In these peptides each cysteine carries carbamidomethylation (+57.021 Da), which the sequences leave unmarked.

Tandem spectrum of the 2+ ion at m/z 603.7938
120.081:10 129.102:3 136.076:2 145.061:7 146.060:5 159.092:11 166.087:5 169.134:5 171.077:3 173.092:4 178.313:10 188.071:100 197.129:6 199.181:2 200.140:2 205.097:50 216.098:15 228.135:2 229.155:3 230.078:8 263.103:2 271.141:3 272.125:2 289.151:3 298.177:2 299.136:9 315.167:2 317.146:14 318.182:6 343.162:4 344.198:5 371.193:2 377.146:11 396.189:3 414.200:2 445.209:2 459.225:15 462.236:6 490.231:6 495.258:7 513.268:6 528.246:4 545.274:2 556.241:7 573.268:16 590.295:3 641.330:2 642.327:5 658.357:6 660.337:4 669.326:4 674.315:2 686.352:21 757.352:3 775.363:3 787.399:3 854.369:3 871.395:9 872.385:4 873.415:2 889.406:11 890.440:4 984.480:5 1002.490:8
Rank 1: SGATPVFDNIW
How sure: 50%
Also possible: SGATPVFDNLW, probability 50%
Measured neutral mass: 1205.573 Da
Identified fragments (first sequence): imm F (120.081); b2 (145.061); imm W (159.092); internal PV-CO (169.134); internal AT (173.092); internal PV (197.129); internal NI-CO (200.140); y1 (205.097); b3 (216.098); internal NI (228.135); internal DN (230.078); internal FD (263.103); a4 (289.151); internal TPV (298.177); b4-H2O (299.136); b4 (317.146); y2 (318.182); internal DNI (343.162); internal PVF (344.198); internal FDN (377.146); b5-H2O (396.189); b5 (414.200); internal PVFD (459.225); internal FDNI (490.231); b6-H2O (495.258); b6 (513.268); internal PVFDN (573.268); b7-H2O (642.327); b7 (660.337); internal PVFDNI (686.352); b8-H2O (757.352); b8 (775.363); b9-H2O (871.395); b9-NH3 (872.385); y7-NH3 (873.415); b9 (889.406); y7 (890.440); b10-H2O (984.480); b10 (1002.490)

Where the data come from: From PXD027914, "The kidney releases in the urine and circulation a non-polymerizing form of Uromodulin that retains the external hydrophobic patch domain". The sample originates from Homo sapiens. Experimental condition: method: Orbitrap Fusion Lumos, chymotrypsin digest, EThcD. The sample was digested using chymotrypsin. Peptide fragmentation: HCD.